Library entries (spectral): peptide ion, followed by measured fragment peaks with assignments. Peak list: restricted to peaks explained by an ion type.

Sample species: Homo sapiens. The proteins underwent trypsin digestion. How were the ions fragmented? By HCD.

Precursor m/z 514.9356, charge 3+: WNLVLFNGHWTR
110.070 8 H immonium
120.080 20 F immonium
159.091 100 W immonium
175.118 7 y1
185.164 36 int(LV-CO)
200.139 25 int(NL-CO)
213.159 23 int(LV)
228.134 23 int(NL)
276.167 11 y2
284.101 23 b2-NH3
300.155 3 y4++
301.128 24 b2
327.202 15 int(NLV)
328.666 6 y5++
385.685 5 y6++
397.185 4 b3-NH3
414.213 6 b3
450.213 3 y7-H2O++
459.222 25 y7++
462.245 18 y3
496.254 6 b4-NH3
507.254 6 y8-NH3++
565.300 12 y9++
599.306 8 y4
656.323 21 y5
770.367 34 y6
900.418 7 y7-NH3
917.433 54 y7
1030.516 37 y8
Probability: 0.99

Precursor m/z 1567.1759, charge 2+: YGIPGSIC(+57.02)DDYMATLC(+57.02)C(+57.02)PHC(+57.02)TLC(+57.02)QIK
242.113 13 int(PGS)
355.199 5 int(IPGS)
388.255 4 y3
391.092 4 int(C(+57.02)DD)
515.229 4 int(PGSIC(+57.02))
548.285 7 y4
630.255 41 int(PGSIC(+57.02)D)
661.365 7 y5
688.367 5 b7
762.419 17 y6
922.441 23 y7
963.420 5 b9
1059.512 16 y8
1078.441 6 b10
1156.557 49 y9
1223.513 9 y19++
1241.520 5 b11
1316.594 28 y10
1352.059 6 y22++
1372.557 7 b12
1391.574 5 y23-H2O++
1392.072 27 y23-NH3++
1400.589 100 y23++
1443.601 16 b13
1476.629 49 y11
1544.641 14 b14
1558.666 12 prec-NH3++
1589.705 33 y12
1690.738 40 y13
1761.798 33 y14
1892.835 14 y15
2055.897 17 y16
2056.900 24 y16 13C
2170.906 18 y17
2371.917 6 b20
2446.013 14 y19
Probability: 0.99